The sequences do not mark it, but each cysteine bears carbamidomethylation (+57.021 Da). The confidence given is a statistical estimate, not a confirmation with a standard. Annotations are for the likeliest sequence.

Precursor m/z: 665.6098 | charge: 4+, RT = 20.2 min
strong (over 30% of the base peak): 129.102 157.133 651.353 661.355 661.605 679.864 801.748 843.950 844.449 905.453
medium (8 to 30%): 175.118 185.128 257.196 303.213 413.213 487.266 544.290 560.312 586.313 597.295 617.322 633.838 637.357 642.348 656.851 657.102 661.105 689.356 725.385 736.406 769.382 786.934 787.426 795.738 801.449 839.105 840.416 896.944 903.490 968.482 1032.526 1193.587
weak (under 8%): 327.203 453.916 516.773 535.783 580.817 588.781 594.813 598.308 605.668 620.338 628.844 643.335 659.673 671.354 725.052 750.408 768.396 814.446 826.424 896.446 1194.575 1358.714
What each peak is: 175.118 is y1, 303.213 is y2, 560.312 is y4, 689.356 is y5, 903.490 is y7, 1032.526 is y8, 516.773 is y8++, 580.817 is y9++, 1358.714 is y11, 679.864 is y11++, 736.406 is y12++, 786.934 is y13++, 843.950 is y14++, 605.668 is y15+++, 725.052 is y18+++, 801.748 is y20+++, 844.449 is y21+++, 257.196 is b2, 129.102 is b2++, 487.266 is b8++, 544.290 is b9++, 594.813 is b10++, 651.353 is b11++, 750.408 is b13++, 814.446 is b14++, 586.313 is b15+++, 535.783 is b9-NH3++, 642.348 is b11-H2O++, 661.105 is prec-H2O++++, 661.355 is prec-NH3++++, 327.203 is internal PTK, 661.605 is prec-NH3++++ isotope, 725.385 is y18+++ isotope
Peptide: KKTETQEKNTLPTKETIEQEKR
Estimated confidence: 99%
Could also be: -
Molecular formula: C112H195N33O41
Calculated mass: 2658.4188 Da
Matched intensity: 67%
Backbone bonds with an ion: 15 of 21
Likely interfering peptide: AIGTGKTATPQQAQEVHEK, charge 3, m/z 665.35; its peaks: 185.128 is b2, 413.213 is y3, 769.382 is y6, 801.449 is b9, 840.416 is y7, 968.482 is y8, 1193.587 is y10

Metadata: In terms of species, the sample is from Homo sapiens. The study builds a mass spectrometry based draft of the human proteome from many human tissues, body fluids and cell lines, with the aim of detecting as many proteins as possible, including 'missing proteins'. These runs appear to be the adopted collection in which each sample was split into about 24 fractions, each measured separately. Fragmentation = HCD.